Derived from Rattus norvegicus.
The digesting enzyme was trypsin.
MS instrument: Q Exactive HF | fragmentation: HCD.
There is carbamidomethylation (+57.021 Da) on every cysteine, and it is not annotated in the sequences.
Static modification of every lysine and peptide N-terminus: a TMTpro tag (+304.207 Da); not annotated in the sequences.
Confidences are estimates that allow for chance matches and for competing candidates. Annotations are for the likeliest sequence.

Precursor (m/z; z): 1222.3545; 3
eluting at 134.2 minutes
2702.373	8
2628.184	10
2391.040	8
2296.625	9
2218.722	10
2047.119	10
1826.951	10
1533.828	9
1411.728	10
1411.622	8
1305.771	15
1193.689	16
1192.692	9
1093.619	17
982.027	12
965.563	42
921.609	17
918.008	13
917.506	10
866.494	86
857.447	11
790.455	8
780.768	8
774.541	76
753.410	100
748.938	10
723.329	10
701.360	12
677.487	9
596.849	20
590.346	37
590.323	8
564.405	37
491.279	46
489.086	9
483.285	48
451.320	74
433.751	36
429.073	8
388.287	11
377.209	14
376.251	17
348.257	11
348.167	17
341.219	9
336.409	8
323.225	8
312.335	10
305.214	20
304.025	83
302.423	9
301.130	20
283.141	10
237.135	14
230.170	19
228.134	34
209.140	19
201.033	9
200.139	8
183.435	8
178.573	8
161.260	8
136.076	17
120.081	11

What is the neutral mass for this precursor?
3664.042 Da; that is (m/z − 1.00728) times 3.

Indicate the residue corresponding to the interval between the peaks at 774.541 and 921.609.
The interval measures 147.068 and matches phenylalanine (F), residue mass 147.068.

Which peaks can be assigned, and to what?
120.08 imm F, 136.08 imm Y, 200.14 internal VQ-CO, 209.14 internal HV-CO, 228.13 internal VQ, 237.14 internal HV, 301.13 internal YH, 305.21 cleaved tag, 341.22 internal LVQ, 348.26 a1, 376.25 b1, 451.32 y1, 491.28 b2, 564.41 y2, 590.35 b3, 677.49 y3, 753.41 b4, 774.54 y4, 866.49 b5, 917.51 b13 2+, 918.01 b13 2+ isotope, 921.61 y5, 965.56 b6, 982.03 b14 2+, 1093.62 b7, 1192.69 b8, 1305.77 b9

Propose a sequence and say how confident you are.
ADVYLVQVLYHVEELDPSALANFPLLK
Reliability: almost certain

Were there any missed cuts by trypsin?
Zero.

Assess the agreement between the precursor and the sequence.
A theoretical m/z of 1222.3544 puts the error at +0.1 ppm.